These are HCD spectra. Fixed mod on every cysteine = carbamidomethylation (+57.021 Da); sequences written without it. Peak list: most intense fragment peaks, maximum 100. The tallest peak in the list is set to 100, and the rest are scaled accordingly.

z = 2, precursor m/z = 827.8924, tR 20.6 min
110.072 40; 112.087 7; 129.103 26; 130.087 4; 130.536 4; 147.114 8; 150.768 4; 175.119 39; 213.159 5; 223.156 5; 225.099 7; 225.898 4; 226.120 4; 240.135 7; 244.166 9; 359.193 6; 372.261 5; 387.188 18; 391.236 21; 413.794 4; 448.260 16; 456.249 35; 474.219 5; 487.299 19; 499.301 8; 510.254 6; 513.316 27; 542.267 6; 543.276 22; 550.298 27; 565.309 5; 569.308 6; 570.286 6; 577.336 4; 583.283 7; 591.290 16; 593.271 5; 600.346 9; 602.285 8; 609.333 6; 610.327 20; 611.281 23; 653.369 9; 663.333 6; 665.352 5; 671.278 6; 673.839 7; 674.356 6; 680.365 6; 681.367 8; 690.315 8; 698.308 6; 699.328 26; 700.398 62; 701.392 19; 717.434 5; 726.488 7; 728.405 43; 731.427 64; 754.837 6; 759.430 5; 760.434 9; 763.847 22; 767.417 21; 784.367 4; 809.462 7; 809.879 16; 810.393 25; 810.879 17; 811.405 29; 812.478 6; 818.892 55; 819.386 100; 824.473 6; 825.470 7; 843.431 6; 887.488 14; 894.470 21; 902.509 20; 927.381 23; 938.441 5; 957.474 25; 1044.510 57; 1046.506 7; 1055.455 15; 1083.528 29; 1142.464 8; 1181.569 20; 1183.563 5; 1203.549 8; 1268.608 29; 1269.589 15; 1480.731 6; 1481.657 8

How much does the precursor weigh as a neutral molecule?
1653.770 Da; that is (m/z − 1.00728) times 2.

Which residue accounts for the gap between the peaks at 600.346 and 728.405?
With a residue mass of 128.059, glutamine (Q) matches the gap of 128.059.

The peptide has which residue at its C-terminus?
Residue: arginine (R).

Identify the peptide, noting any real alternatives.
KEESHSNDQSPQIR - 0.99

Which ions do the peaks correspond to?
819.386 parent-NH3 2+; 1044.510 y(9); 818.892 parent-H2O 2+; 728.405 y(6); 110.072 immonium H; 175.119 y(1); 1268.608 y(11); 513.316 y(4); 699.328 y(12) 2+; 957.474 y(8); 611.281 b(5); 927.381 b(8); 763.847 y(13) 2+; 1181.569 y(10); 387.188 b(3); 591.290 y(10) 2+; 1055.455 b(9); 600.346 y(5); 690.315 y(12)-H2O 2+; 1142.464 b(10); 583.283 a(5); 112.087 immonium R-NH3; 225.099 int(SH); 240.135 b(2)-H2O; 843.431 y(7); 359.193 a(3); 698.308 b(6); 754.837 y(13)-H2O 2+; 474.219 b(4); 593.271 b(5)-H2O; 226.120 int(PQ)